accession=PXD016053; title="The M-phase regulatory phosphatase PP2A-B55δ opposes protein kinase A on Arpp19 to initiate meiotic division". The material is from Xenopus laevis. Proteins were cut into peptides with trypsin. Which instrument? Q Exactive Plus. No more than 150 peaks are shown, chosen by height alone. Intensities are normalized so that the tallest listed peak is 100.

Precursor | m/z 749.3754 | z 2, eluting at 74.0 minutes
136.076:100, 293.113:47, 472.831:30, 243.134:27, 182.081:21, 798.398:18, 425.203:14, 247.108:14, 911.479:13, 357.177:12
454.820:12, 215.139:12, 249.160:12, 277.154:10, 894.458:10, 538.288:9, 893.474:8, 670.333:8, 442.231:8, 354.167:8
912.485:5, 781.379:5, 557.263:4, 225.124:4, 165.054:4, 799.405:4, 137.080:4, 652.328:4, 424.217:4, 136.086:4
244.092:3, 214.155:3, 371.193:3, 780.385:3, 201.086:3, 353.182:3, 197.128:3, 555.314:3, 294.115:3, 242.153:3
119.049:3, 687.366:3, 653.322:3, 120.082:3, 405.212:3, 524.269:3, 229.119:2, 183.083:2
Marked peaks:
182.081,y1+ +Y
242.153,b2+ +QL
371.193,b3+ +E
442.231,b4+ +A
555.314,b5+ +I
670.333,b6+ +D
798.398,b7+ +Q
911.479,b8+ +L
293.113,y2-H2O+
225.124,b2-NH3+
353.182,b3-H2O+
354.167,b3-NH3+
424.217,b4-H2O+
425.203,b4-NH3+
538.288,b5-NH3+
652.328,b6-H2O+
653.322,b6-NH3+
780.385,b7-H2O+
781.379,b7-NH3+
893.474,b8-H2O+
894.458,b8-NH3+
214.155,a2+
201.086,EA internal
215.139,LE-CO internal
229.119,ID internal
243.134,LE internal
244.092,DQ internal
249.160,LY-CO internal
277.154,LY internal
357.177,IDQ internal
405.212,QLY internal
136.076,immonium Y
137.080,immonium Y M+1
183.083,y1+ M+1
294.115,y2-H2O+ M+1
799.405,b7+ M+1
912.485,b8+ M+1
Peptide call: QLEAIDQLYLEY
Probability correct: 99%
Other possibilities: none
PTMs: none
Elemental formula: C69H104N14O23
Theoretical neutral mass: 1496.7399 Da
Precursor error: -2.4 ppm
Precursor neutral mass: 1496.736 Da
Peptide ends: one end was not made by the enzyme